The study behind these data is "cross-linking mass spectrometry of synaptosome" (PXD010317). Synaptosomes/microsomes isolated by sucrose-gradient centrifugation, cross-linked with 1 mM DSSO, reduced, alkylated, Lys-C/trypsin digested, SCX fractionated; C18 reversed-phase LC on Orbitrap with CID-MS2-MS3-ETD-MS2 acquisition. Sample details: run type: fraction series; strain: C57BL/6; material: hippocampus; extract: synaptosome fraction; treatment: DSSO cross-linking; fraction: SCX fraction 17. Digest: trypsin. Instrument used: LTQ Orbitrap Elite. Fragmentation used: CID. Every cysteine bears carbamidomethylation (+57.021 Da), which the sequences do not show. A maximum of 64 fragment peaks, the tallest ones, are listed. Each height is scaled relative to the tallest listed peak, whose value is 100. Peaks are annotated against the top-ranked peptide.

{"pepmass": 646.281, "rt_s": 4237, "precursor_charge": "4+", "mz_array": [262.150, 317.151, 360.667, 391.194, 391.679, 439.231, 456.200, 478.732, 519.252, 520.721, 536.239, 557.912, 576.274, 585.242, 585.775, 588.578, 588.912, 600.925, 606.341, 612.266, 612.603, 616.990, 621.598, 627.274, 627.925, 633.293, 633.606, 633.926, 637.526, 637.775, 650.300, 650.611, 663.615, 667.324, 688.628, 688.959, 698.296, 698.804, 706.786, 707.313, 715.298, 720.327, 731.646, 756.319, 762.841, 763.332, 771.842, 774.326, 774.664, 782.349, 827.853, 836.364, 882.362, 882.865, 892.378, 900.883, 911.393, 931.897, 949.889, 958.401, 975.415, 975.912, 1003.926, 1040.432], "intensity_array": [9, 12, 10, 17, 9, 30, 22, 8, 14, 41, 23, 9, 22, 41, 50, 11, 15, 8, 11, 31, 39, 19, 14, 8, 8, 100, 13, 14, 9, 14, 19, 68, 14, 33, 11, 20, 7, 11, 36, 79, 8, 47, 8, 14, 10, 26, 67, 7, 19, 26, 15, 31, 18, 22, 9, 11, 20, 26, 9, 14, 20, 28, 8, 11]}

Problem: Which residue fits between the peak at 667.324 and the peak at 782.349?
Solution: A gap of 115.025 fits aspartate (D), residue mass 115.027.

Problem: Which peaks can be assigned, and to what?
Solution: 262.150 = y2, 317.151 = y6++, 360.667 = y7++, 391.194 = y3, 391.679 = b7++, 439.231 = b4, 456.200 = b8++, 478.732 = y9++, 519.252 = y4, 520.721 = b9++, 536.239 = y10++, 557.912 = y15+++, 576.274 = y5, 585.242 = b10++, 585.775 = y11++, 588.578 = b15+++, 588.912 = b15+++ isotope, 600.925 = y16+++, 621.598 = b16+++, 633.293 = y6, 650.300 = y12++, 650.611 = b17+++, 667.324 = b6, 688.628 = b19+++, 688.959 = b19+++ isotope, 698.804 = y13-NH3++, 706.786 = b12++, 715.298 = y19+++, 720.327 = y7, 756.319 = b13++, 762.841 = y14-H2O++, 763.332 = y14-NH3++, 771.842 = y14++, 774.326 = b21+++, 774.664 = b21+++ isotope, 782.349 = b7, 827.853 = y15-NH3++, 836.364 = y15++, 882.362 = b15++, 882.865 = b15++ isotope, 892.378 = y16-NH3++, 900.883 = y16++, 911.393 = b8, 931.897 = b16++, 949.889 = y17-NH3++, 958.401 = y17++, 975.415 = b17++, 975.912 = b17++ isotope, 1003.926 = b18++, 1040.432 = b9

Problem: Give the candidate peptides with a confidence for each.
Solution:
#1 THVTPMDEEENEVN(+0.98)HVSGGQESR [secure]

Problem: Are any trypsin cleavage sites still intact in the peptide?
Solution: No.